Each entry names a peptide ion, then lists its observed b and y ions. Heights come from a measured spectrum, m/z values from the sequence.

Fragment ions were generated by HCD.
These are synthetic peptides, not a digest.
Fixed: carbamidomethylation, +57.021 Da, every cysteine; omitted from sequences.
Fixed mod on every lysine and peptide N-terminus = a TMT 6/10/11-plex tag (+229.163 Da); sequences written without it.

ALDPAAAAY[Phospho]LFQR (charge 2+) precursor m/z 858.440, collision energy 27
1541.760 : 2% <b12>
1415.672 : 3% <y12>
1413.702 : 2% <b11>
1302.588 : 4% <y11>
1187.561 : 61% <y10>
1153.549 : 1% <b9>
1019.471 : 3% <y8>
948.434 : 4% <y7>
910.520 : 2% <b8>
877.397 : 2% <y6>
839.482 : 4% <b7>
806.360 : 1% <y5>
768.445 : 4% <b6>
697.408 : 3% <b5>
529.318 : 100% <b3>
450.246 : 2% <y3>
414.291 : 9% <b2>
303.178 : 3% <y2>
301.207 : 7% <b1>
175.119 : 6% <y1>

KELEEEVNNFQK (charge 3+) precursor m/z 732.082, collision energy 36
1543.837 : 2% <b9>
1478.769 : 1% <y10>
1429.794 : 3% <b8>
1365.685 : 1% <y9>
1315.751 : 4% <b7>
1236.642 : 3% <y8>
1216.682 : 15% <b6>
1107.600 : 3% <y7>
1087.640 : 8% <b5>
978.557 : 8% <y6>
958.597 : 6% <b4>
909.986 : 2% <b11^2>
879.489 : 27% <y5>
845.956 : 5% <b10^2>
829.555 : 3% <b3>
772.422 : 20% <b9^2>
765.446 : 18% <y4>
715.401 : 35% <b8^2>
658.379 : 30% <b7^2>
651.403 : 25% <y3>
608.845 : 100% <b6^2>
587.428 : 4% <b1>
544.324 : 42% <b5^2>
504.334 : 40% <y2>
479.802 : 27% <b4^2>
415.281 : 12% <b3^2>
376.276 : 40% <y1>
358.739 : 22% <b2^2>
326.205 : 1% <y3^2>
294.218 : 3% <b1^2>

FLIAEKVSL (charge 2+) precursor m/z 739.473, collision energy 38
1101.708 : 21% <y8>
988.624 : 23% <y7>
875.540 : 37% <y6>
804.503 : 26% <y5>
803.486 : 25% <b5>
675.460 : 36% <y4>
674.444 : 40% <b4>
673.926 : 24% <b8^2>
630.410 : 38% <b7^2>
603.407 : 47% <b3>
580.876 : 54% <b6^2>
490.323 : 85% <b2>
377.239 : 100% <b1>
219.134 : 2% <y2>

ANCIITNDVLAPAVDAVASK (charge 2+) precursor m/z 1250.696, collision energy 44
1414.756 : 1% <b11>
1343.719 : 4% <b10>
1230.635 : 7% <b9>
1157.673 : 2% <y10>
1131.567 : 37% <b8>
1086.636 : 10% <y9>
1016.540 : 6% <b7>
989.583 : 2% <y8>
918.546 : 4% <y7>
902.497 : 9% <b6>
819.477 : 7% <y6>
801.449 : 35% <b5>
704.450 : 20% <y5>
688.365 : 61% <b4>
633.413 : 8% <y4>
575.281 : 100% <b3>
534.345 : 32% <y3>
463.308 : 34% <y2>
415.250 : 39% <b2>
376.276 : 28% <y1>
301.207 : 33% <b1>

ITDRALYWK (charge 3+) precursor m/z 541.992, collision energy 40
1281.715 : 1% <y8>
1248.694 : 2% <b8>
1062.615 : 6% <b7>
909.540 : 24% <y5>
899.551 : 3% <b6>
838.502 : 17% <y4>
786.467 : 1% <b5>
725.418 : 84% <y3>
715.430 : 4% <b4>
641.361 : 15% <y8^2>
624.851 : 7% <b8^2>
590.837 : 4% <y7^2>
562.355 : 88% <y2>
559.329 : 45% <b3>
533.324 : 43% <y6^2>
531.811 : 8% <b7^2>
450.279 : 7% <b6^2>
444.302 : 14% <b2>
393.737 : 7% <b5^2>
376.276 : 100% <y1>
363.213 : 2% <y3^2>
358.219 : 31% <b4^2>
343.254 : 40% <b1>
281.681 : 1% <y2^2>

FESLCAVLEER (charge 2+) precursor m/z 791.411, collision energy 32
1407.703 : 21% <b10>
1278.660 : 38% <b9>
1205.583 : 34% <y10>
1149.618 : 26% <b8>
1076.541 : 38% <y9>
1036.533 : 56% <b7>
989.508 : 12% <y8>
937.465 : 52% <b6>
876.424 : 20% <y7>
866.428 : 23% <b5>
716.394 : 11% <y6>
706.397 : 23% <b4>
645.357 : 7% <y5>
593.313 : 21% <b3>
546.288 : 11% <y4>
506.281 : 43% <b2>
433.204 : 7% <y3>
377.239 : 32% <b1>
304.162 : 100% <y2>
175.119 : 68% <y1>

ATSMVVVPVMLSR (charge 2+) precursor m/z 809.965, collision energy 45
1318.722 : 3% <y12>
1217.674 : 4% <y11>
999.602 : 5% <y9>
917.533 : 15% <b7>
900.534 : 4% <y8>
818.464 : 56% <b6>
719.396 : 100% <b5>
702.397 : 29% <y6>
620.328 : 94% <b4>
506.276 : 9% <y4>
489.287 : 51% <b3>
402.255 : 24% <b2>
375.235 : 8% <y3>
301.207 : 51% <b1>
262.151 : 14% <y2>
175.119 : 72% <y1>

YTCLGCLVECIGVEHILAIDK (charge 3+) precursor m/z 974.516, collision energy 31
1325.643 : 10% <b9>
1323.783 : 10% <y10>
1273.636 : 15% <b20^2>
1196.600 : 23% <b8>
1167.693 : 10% <y8>
1159.581 : 39% <b18^2>
1124.062 : 27% <b17^2>
1097.532 : 13% <b7>
1067.520 : 67% <b16^2>
1049.566 : 8% <y16^2>
1038.651 : 27% <y7>
1010.978 : 75% <b15^2>
984.448 : 9% <b6>
901.592 : 54% <y6>
798.953 : 11% <y12^2>
788.508 : 100% <y5>
675.424 : 55% <y4>
604.387 : 45% <y3>
519.829 : 34% <y7^2>
491.303 : 29% <y2>
376.276 : 54% <y1>

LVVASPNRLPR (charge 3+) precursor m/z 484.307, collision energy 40
910.522 : 8% <y8>
839.485 : 7% <y7>
752.453 : 9% <y6>
699.460 : 31% <b5>
638.901 : 19% <b10^2>
612.428 : 67% <b4>
541.391 : 90% <b3>
533.832 : 18% <b8^2>
505.299 : 15% <y9^2>
455.764 : 6% <y8^2>
442.323 : 96% <b2>
420.246 : 12% <y7^2>
385.256 : 20% <y3>
376.730 : 14% <y6^2>
343.254 : 10% <b1>
272.172 : 21% <y2>
175.119 : 100% <y1>